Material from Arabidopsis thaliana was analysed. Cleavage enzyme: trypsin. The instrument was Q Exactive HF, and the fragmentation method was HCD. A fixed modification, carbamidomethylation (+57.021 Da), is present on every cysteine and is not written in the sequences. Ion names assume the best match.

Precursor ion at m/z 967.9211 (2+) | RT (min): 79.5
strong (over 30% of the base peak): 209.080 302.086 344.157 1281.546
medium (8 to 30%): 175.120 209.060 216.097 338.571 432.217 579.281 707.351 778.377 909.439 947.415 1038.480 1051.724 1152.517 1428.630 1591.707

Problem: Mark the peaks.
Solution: 175.120 -> y1 | 432.217 -> y3 | 579.281 -> y4 | 707.351 -> y5 | 778.377 -> y6 | 909.439 -> y7 | 1038.480 -> y8 | 1152.517 -> y9 | 1281.546 -> y10 | 1428.630 -> y11 | 1591.707 -> y12 | 216.097 -> b2 | 344.157 -> b3

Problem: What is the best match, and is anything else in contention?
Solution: SQQYFENEMAQFQER
Conf.: firm, 99%
Alternatives: none

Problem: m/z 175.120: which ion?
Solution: m/z 175.120 is due to y1, that is, the last residue (R), charge 1+.